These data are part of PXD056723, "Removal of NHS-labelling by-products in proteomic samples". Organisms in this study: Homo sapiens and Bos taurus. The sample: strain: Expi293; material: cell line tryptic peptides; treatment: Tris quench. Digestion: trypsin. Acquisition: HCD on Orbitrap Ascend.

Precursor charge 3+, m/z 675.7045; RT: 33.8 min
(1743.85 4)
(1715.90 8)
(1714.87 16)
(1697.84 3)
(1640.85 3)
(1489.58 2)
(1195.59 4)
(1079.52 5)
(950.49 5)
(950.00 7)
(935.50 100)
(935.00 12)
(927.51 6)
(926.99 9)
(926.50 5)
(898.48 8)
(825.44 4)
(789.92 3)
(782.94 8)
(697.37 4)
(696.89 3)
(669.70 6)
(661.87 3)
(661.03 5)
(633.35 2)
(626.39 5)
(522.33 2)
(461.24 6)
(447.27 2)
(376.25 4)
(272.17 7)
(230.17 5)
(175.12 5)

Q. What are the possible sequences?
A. [TMTpro]-AAGEQEK[TMTpro]LEATNR, probability 0.99

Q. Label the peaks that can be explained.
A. y1 = 175.12, b1 = 376.25, y4 = 461.24, b4 = 633.35, b7^2+ = 661.87, prec-H2O^3+ = 669.70, y9^2+ = 696.89, b9^2+ = 782.94, y11^2+ = 789.92, y12^2+ = 825.44

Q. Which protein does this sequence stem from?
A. Pre-mRNA-splicing factor ATP-dependent RNA helicase DHX16 (DHX16, O60231, Homo sapiens), residues 285 to 297 (other genes whose proteins hold it: 1).